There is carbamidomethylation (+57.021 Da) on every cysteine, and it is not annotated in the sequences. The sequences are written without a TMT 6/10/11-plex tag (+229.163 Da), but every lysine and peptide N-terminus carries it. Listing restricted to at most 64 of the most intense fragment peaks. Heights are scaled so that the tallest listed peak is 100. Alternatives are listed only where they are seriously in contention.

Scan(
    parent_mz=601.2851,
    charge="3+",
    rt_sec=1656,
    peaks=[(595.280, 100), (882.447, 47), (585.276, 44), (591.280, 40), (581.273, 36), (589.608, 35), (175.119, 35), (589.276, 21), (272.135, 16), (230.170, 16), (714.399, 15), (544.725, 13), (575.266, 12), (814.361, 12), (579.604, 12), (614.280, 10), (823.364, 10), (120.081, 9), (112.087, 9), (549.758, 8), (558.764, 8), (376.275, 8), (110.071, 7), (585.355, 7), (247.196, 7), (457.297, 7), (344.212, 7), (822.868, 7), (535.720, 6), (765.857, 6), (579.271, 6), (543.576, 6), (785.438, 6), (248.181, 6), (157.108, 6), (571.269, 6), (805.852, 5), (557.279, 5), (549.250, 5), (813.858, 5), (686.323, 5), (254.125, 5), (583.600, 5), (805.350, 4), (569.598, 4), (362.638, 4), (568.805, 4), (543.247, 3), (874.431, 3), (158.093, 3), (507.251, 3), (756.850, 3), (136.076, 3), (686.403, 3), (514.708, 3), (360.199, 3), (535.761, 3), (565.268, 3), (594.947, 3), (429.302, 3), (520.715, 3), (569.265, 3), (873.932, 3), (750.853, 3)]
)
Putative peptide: NLQEAFAGESQANR with a calcium ion in place of two protons (+37.947 Da); the site is not settled
Certainty: 90%
Lower-ranked matches: none in contention
Matched peaks: y1 175.12 | y3 360.20 | y10²⁺ 544.73 | b1 344.21 | b2 457.30 | b3 585.36 | b4 714.40 | b5 785.44 | y1-H2O 157.11 | y1-NH3 158.09 | y2-NH3 272.14 | y5-H2O 557.28 | y6-H2O²⁺ 362.64 | y10-H2O²⁺ 535.72 | a2 429.30 | a4 686.40 | prec-H2O³⁺ 595.28 | imm. R-NH3 112.09 | imm. F 120.08 | intact tag 230.17

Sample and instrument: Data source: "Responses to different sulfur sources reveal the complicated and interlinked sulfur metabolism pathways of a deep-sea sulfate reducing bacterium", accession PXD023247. The biological material was derived from Oceanidesulfovibrio marinus. Protease used: trypsin. Data were collected with HCD fragmentation on Q Exactive Plus.